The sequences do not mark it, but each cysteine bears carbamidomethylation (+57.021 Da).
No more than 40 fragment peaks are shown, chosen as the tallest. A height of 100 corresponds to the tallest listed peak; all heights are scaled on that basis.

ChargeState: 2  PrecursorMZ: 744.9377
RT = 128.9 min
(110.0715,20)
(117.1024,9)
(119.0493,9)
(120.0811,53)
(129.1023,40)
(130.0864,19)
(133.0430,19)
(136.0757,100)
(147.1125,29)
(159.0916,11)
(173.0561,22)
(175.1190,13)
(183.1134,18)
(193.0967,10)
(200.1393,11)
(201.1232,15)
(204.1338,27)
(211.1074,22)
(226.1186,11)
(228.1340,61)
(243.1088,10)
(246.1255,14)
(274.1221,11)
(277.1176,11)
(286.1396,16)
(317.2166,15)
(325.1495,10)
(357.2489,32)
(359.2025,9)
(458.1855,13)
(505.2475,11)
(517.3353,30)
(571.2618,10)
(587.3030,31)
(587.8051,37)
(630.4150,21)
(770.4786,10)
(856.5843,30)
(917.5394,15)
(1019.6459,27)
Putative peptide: LNNQYLLLSLLGK, probability 0.90
Chemical formula: C69H117N17O19
Mass error: -6.9 ppm
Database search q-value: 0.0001
Protein: Protein kinase domain-containing protein (NEMVEDRAFT_v1g117131, A7SG68)
Organism: Nematostella vectensis
Order taken from the database: L1-N2, N3-Q4, S9-L10
Assignments: y1 = 147.11, y2 = 204.13, y3 = 317.22, y5 = 517.34, y6 = 630.42, y8 = 856.58, y9 = 1019.65, b2 = 228.13, y1-H2O = 129.10, y1-NH3 = 130.09, b2-NH3 = 211.11, b3-NH3 = 325.15, a2 = 200.14, int. LS-H2O = 183.11, int. LS = 201.12, int. NQ = 243.11, imm(Y) = 136.08

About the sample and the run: organism=Nematostella vectensis. Enzyme: trypsin. Note that the data were acquired on Q Exactive with HCD fragmentation.